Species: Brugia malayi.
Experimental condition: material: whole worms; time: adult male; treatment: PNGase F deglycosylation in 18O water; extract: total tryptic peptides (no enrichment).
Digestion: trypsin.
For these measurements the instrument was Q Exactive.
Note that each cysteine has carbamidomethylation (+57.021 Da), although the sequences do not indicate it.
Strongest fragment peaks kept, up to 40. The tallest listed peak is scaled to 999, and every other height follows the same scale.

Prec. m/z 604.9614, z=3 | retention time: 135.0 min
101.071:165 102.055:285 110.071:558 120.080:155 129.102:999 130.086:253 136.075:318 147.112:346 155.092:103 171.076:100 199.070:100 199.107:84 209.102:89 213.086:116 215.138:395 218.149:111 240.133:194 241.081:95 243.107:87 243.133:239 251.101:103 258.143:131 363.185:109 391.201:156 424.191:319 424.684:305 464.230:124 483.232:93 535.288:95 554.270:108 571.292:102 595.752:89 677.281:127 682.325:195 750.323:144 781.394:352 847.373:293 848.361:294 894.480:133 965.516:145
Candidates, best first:
- TPFHAQVIAPDGDTSEK: almost certain, 99%
PTMs: none
Calculated mass: 1811.8690 Da
Error: -3.6 ppm
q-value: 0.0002
Source protein: Immunogenic protein 3 (Q6S5M8)
Stretches of unproven order: T1-P2, F3-H4, P10-D13, S15-E16
Annotated peaks: imm Q 101.071, imm E 102.055, imm H 110.071, imm F 120.080, y1-H2O 129.102, y1-NH3 130.086, y1 147.112, b2 199.107, int(HA) 209.102, int(PD) 213.086, y2-H2O 258.143, y3 363.185, b7(2+) 391.201, y8(2+) 424.684, y4 464.230, b4 483.232, b5 554.270, b6 682.325, b7 781.394, y8 848.361, b8 894.480, b9 965.516